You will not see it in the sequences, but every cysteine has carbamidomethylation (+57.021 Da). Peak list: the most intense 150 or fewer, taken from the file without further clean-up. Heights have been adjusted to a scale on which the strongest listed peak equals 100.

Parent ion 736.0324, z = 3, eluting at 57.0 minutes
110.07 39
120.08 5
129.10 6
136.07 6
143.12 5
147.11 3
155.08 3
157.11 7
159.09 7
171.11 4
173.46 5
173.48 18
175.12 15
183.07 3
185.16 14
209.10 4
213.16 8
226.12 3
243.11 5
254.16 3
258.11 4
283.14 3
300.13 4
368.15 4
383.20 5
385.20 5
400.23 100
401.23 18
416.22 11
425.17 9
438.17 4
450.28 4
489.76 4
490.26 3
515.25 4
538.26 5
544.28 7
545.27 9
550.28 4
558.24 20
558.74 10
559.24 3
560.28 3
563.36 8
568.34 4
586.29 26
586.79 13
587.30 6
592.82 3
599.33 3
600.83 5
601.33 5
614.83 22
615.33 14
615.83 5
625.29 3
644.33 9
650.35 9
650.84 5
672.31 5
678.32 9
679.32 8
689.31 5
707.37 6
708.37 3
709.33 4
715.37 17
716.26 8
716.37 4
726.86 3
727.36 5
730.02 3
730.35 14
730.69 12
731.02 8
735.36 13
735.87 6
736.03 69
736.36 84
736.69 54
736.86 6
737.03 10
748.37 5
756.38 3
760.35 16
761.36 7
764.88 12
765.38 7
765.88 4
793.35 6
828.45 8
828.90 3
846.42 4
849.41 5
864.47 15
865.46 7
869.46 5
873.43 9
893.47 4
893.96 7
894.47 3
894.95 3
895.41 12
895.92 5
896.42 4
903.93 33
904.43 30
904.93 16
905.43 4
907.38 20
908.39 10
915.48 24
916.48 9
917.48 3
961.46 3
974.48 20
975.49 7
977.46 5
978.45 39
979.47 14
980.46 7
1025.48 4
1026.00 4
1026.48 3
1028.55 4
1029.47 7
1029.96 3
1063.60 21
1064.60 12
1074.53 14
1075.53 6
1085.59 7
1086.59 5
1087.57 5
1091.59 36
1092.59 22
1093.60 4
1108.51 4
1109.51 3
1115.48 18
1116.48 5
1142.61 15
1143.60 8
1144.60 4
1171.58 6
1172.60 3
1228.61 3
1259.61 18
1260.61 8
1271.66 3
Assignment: RPPVIWDNIHANDYDPQR [99%]
PTMs: none
Precursor error: +1.7 ppm
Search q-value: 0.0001
Measured neutral mass: 2205.075 Da
Fragment annotation:
y1	175.12
y3	400.23
y4	515.25
y5	678.32
y6	793.35
y7	907.38
y9	1115.48
y9++	558.24
y17++	1025.48
b2	254.16
b4	450.28
b5	563.36
b7	864.47
b8++	489.76
b9	1091.59
b10++	614.83
b11++	650.35
b12++	707.37
b13++	764.88
b15++	903.93
y1-H2O	157.11
y3-NH3	383.20
b15-NH3++	895.41
a9	1063.60
parent-H2O+++	730.02
parent-NH3+++	730.35
parent+++	736.03
int. VI-CO	185.16
int. HA	209.10
int. VI	213.16
int. PQ	226.12
int. HAND	438.17
int. PPVIWD	708.37
Imm-H	110.07
Imm-Y	136.07
Imm-W	159.09
y3 iso1	401.23
b8++ iso1	490.26
y9++ iso1	558.74
y9++ iso2	559.24
b10++ iso1	615.33
b10++ iso2	615.83
y5 iso1	679.32
parent-NH3+++ iso1	730.69
parent-NH3+++ iso2	731.02
parent+++ iso1	736.36
parent+++ iso2	736.69
parent+++ iso3	737.03
b13++ iso1	765.38
b13++ iso2	765.88
b15-NH3++ iso1	895.92
b15-NH3++ iso2	896.42
b15++ iso1	904.43
b15++ iso2	904.93
b15++ iso3	905.43
y7 iso1	908.39
a9 iso1	1064.60
b9 iso1	1092.59
b9 iso2	1093.60
y9 iso1	1116.48
Apparently also in the isolation window: EAGAGGLSIAVEGPSR [z=2] - b3 258.11, y4 416.22, y5 545.27, y6 644.33, y7 715.37, b9 756.38, y8 828.45, y9 915.48, y11 1085.59, y12 1142.61

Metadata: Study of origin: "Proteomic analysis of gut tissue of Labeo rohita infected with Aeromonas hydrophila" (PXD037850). Sample origin: Labeo rohita. Recorded for this sample: material: intestine tissue; treatment: vehicle (PBS injection); time: 48 hours post infection. Proteins were cut into peptides with trypsin. Setup: Orbitrap Fusion, HCD.